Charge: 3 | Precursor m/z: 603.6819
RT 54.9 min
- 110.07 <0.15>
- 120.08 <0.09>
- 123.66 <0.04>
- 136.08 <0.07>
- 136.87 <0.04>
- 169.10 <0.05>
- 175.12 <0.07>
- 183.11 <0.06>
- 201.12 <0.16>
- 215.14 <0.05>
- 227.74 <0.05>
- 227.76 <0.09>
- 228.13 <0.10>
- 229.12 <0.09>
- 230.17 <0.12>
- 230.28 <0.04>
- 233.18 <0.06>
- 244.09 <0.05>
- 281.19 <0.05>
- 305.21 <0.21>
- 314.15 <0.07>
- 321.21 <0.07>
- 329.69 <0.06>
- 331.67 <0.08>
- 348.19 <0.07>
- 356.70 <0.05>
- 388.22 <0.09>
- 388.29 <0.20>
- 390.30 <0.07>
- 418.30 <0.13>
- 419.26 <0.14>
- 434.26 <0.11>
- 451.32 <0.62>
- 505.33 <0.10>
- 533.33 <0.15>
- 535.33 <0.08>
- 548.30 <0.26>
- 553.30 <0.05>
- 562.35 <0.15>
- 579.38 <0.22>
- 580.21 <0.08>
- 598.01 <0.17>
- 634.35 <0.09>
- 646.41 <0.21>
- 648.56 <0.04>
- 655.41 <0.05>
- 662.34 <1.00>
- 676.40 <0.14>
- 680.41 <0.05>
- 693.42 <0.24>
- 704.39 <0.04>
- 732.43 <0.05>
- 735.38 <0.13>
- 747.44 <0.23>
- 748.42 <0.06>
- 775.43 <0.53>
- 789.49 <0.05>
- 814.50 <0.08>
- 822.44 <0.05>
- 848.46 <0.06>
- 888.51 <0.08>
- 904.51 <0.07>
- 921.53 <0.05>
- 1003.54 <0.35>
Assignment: [+304.2071]-NENLLDLNQK[+304.2071]
Est. probability: 0.99
Theoretical neutral mass: 1808.0289 Da
Precursor error: -2.8 ppm
Bond coverage: 9 of 9
From protein: Bridge-like lipid transfer protein family member 2 (BLTP2, Q14667)
Position in protein: 1848-1857
Organism: Homo sapiens
Precursor neutral mass: 1808.024 Da
Order not fixed by the main ion series: none
Interpreted peaks: b3 (662.34) | y1 (451.32) | b4 (775.43) | b6 (1003.54) | b2 (548.30) | y3 (693.42) | a4 (747.44) | y2 (579.38) | intact tag (305.21) | precursor-NH3^3+ (598.01) | int. LD-CO (201.12) | y2-NH3 (562.35) | b1 (419.26) | y3-NH3 (676.40) | int. NL (228.13) | int. LD (229.12) | a3 (634.35) | b5 (888.51) | y5-NH3 (904.51) | y5 (921.53) | int. EN (244.09)

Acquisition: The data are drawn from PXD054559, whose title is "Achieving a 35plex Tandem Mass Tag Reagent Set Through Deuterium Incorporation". Species sampled: Homo sapiens. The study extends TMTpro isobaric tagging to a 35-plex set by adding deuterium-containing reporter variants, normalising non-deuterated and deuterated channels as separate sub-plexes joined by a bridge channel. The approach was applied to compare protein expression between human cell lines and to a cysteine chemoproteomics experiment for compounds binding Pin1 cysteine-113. Experimental condition: material: cells. The protease here was trypsin. Which fragmentation method? HCD.